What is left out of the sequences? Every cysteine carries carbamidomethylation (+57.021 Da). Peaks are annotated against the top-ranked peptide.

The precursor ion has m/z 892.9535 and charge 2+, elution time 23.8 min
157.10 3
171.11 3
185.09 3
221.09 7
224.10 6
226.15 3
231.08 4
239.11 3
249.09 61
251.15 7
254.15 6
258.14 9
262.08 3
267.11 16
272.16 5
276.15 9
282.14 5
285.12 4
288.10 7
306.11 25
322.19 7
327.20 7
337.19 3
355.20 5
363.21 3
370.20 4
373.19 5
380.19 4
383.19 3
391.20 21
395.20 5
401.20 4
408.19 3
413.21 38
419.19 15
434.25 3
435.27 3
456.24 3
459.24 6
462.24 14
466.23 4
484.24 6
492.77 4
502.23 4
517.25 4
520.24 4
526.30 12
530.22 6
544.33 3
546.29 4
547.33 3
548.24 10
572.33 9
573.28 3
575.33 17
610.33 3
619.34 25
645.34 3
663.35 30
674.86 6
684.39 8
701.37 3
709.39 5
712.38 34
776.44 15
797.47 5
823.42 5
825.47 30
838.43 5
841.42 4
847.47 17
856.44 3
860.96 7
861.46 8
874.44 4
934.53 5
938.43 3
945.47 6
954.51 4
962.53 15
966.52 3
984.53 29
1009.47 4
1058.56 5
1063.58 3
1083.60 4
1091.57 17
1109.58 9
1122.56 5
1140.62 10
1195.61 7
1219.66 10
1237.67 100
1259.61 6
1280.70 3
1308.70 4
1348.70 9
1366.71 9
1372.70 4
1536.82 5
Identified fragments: y2 +EK = 276.15, y3 +H = 413.21, y4 +I = 526.30, y5 +H = 663.35, y6 +I = 776.44, y7 +A = 847.47, y8 +H = 984.53, y8^2 = 492.77, y9 +V = 1083.60, y10 +G = 1140.62, y11 +P = 1237.67, y11^2 = 619.34, y12 +E = 1366.71, y14 +GL = 1536.82, b2 +M(+15.99)T = 249.09, b3 +G = 306.11, b4 +L = 419.19, b5 +E = 548.24, b9 = 938.43, b10 +A = 1009.47, b11 +I = 1122.56, b12 +H = 1259.61, b13 +I = 1372.70, y2-18 = 258.14, y3-18 = 395.20, y5-18 = 645.34, y8-18 = 966.52, y11-18 = 1219.66, y11-18^2 = 610.33, y12-18 = 1348.70, y12-18^2 = 674.86, b2-64 = 185.09, b2-18 = 231.08, b3-18 = 288.10, b4-64 = 355.20, b5-64 = 484.24, b5-18 = 530.22, b9-64 = 874.44, b10-64 = 945.47, b11-64 = 1058.56, b12-64 = 1195.61, b13-64 = 1308.70, a2 = 221.09, a4 = 391.20, a5 = 520.24, prec-64^2 = 860.96, GV internal = 157.10, GL internal = 171.11, HE-28 internal = 239.11, IH internal = 251.15, PGV internal = 254.15, HE internal = 267.11, TGL internal = 272.16, HAI internal = 322.19, IHE internal = 380.19, EPGV internal = 383.19, TGLE internal = 401.20, AIHI internal = 435.27, HAIH internal = 459.24, PGVHA internal = 462.24, HIHE internal = 517.25, PGVHAI internal = 575.33, prec-64^2 isotope = 861.46
ID: M(+15.99)TGLEPGVHAIHIHEK (0.99)
Monoisotopic mass: 1783.9039 Da
Mass error: -6.4 ppm
Share of listed intensity explained: 74%
Source protein: Superoxide dismutase [Cu-Zn] (Fjoh_4761, A5FAL1)
Position in protein: 65-80
Protein's organism: Flavobacterium johnsoniae
Neutral mass: 1783.892 Da
Order not fixed by the main ion series: M1-T2, E15-K16

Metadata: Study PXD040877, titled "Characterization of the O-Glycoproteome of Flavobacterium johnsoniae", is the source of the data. Sample origin: Flavobacterium johnsoniae UW101. Sample conditions: strain: UW101; material: soluble fraction; extract: SDS-PAGE gel bands, trypsin digest. The digesting enzyme was trypsin. Instrument: Orbitrap Fusion Lumos.